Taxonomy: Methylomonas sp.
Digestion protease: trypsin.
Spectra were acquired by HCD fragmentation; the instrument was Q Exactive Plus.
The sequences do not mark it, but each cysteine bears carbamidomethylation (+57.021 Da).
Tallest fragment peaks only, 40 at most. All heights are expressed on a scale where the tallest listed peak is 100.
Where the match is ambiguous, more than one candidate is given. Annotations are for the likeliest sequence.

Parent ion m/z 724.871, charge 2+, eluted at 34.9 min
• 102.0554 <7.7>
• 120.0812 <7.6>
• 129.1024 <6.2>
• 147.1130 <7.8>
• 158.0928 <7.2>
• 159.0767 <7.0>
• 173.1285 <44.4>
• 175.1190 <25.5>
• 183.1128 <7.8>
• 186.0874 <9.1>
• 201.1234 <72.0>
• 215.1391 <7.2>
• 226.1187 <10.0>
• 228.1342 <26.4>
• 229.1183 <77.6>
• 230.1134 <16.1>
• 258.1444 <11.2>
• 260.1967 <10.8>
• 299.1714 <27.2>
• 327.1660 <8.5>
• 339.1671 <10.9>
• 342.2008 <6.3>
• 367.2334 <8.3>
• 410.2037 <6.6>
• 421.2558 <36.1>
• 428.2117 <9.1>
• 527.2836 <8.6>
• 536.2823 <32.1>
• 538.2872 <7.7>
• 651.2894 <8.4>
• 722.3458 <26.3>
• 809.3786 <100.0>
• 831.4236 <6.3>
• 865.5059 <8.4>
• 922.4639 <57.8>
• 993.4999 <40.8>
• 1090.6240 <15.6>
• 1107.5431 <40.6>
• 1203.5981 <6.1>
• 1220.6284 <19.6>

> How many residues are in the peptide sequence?
It contains 13 residues.

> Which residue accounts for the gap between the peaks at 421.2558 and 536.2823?
Here the gap is 115.0265, a match for aspartate (D) with its residue mass of 115.0269.

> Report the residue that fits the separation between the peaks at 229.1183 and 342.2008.
They sit 113.0825 apart, and that matches leucine or isoleucine (L/I) (residue mass 113.0841).

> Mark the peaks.
175.12: y1 +R, 421.26: y3 +FV, 536.28: y4 +D, 722.35: y6 +AD, 809.38: y7 +S, 922.46: y8 +L, 993.50: y9 +A, 1107.54: y10 +N, 1220.63: y11 +L, 229.12: b2 +VE, 342.20: b3 +L, 527.28: b5 +NA, 158.09: y1-NH3, 1203.60: y11-NH3, 201.12: a2, 159.08: int(SA), 186.09: int(NA), 228.13: int(LN), 299.17: int(LNA), 428.21: int(ELNA), 102.06: imm(E), 120.08: imm(F)

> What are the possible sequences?
VELNALSADDFVR (99%)

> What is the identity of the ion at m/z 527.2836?
m/z 527.2836 is labelled b5, which refers to the first 5 residues (VELNA), charge 1+.

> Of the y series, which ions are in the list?
y1, y3, y4, y6, y7, y8, y9, y10 and y11.